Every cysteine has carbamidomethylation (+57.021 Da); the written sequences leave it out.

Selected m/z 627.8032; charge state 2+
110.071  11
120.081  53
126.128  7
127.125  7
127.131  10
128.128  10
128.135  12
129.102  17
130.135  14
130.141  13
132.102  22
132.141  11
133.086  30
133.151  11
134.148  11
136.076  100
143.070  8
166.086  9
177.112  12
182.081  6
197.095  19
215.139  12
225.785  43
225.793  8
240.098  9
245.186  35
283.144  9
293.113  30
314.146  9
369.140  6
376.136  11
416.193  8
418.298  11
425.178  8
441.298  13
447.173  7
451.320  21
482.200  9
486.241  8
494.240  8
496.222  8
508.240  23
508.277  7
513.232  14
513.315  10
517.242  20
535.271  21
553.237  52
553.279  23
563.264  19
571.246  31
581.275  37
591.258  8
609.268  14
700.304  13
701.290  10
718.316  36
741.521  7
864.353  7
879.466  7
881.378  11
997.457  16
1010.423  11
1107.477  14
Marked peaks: 553.279 -> y5 | 879.466 -> y9 | 376.136 -> b3 +(+42.01)-MMA | 447.173 -> b4 +A | 535.271 -> y5-H2O | 136.076 -> immonium Y
Proposed peptides: {"(+42.01)-MMAALAAGGYTR": 0.90}
Elemental formula: C53H87N15O16S2
Theoretical neutral mass: 1253.5897 Da
Precursor error: +1.7 ppm
Species: Mus musculus
Residues the ladder does not order: M1-A3, L5-A7, G8-R12

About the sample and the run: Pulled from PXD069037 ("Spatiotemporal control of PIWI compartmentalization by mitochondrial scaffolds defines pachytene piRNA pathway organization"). organism=Mus musculus. The study asks how the mitochondrial scaffold protein ASZ1 organises pachytene piRNA biogenesis. ASZ1 was immunoprecipitated from adult wild-type mouse testes, with rabbit IgG as the control, and co-purifying proteins were identified by mass spectrometry. The sample: material: testis; genotype: wild type; time: adult; extract: immunoprecipitate. The proteins underwent trypsin digestion. Instrument used: Q Exactive. Where isotope peaks gave a fragment's charge, it was converted to its singly charged m/z.